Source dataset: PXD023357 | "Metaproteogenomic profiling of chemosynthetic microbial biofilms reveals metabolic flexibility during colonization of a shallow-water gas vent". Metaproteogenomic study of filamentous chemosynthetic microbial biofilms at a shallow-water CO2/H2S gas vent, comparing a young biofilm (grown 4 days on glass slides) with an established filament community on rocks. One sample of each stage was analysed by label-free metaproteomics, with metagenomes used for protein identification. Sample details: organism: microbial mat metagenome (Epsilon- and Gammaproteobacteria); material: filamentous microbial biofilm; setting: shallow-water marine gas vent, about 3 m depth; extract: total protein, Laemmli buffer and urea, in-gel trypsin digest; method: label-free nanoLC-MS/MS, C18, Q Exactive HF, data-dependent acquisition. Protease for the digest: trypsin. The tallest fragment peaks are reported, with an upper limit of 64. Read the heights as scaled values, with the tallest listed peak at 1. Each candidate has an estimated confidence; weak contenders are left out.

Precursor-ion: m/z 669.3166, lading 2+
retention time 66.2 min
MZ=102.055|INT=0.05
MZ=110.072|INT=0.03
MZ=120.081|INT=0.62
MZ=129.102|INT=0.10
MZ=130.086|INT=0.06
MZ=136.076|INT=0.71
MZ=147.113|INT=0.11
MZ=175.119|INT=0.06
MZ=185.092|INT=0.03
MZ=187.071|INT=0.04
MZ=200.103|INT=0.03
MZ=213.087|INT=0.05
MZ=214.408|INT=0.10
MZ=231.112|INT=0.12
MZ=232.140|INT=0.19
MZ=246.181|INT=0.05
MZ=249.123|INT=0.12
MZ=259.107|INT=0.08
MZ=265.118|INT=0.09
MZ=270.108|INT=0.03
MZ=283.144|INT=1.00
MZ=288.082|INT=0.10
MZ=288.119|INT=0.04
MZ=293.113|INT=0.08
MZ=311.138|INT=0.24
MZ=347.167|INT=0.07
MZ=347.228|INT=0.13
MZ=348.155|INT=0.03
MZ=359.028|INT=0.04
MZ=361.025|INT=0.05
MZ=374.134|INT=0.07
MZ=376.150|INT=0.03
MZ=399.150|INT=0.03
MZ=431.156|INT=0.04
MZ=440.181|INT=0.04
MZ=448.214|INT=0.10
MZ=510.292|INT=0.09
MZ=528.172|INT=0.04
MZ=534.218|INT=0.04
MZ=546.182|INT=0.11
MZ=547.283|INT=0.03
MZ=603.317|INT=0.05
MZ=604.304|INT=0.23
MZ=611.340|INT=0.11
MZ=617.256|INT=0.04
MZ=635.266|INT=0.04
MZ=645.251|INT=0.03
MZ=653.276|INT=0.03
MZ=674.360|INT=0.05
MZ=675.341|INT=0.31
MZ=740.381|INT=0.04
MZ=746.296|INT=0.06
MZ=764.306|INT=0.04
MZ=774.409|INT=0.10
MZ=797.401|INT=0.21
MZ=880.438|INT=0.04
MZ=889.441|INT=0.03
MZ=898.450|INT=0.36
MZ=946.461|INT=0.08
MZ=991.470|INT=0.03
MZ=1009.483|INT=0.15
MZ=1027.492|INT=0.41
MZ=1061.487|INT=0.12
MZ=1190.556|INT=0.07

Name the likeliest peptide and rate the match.
FYETGETYTVK
Posterior probability: 99%

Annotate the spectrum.
immonium E	102.055
immonium F	120.081
y1-H2O	129.102
y1-NH3	130.086
immonium Y	136.076
y1	147.113
int GE	187.071
y2	246.181
int TY	265.118
int ETG-H2O	270.108
a2	283.144
int ETG	288.119
int YE	293.113
b2	311.138
y3	347.228
b3	440.181
y4	510.292
y5	611.340
y6	740.381
y7	797.401
y8-H2O	880.438
y8	898.450
y9-H2O	1009.483
y9	1027.492
y10	1190.556

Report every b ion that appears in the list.
b2 and b3.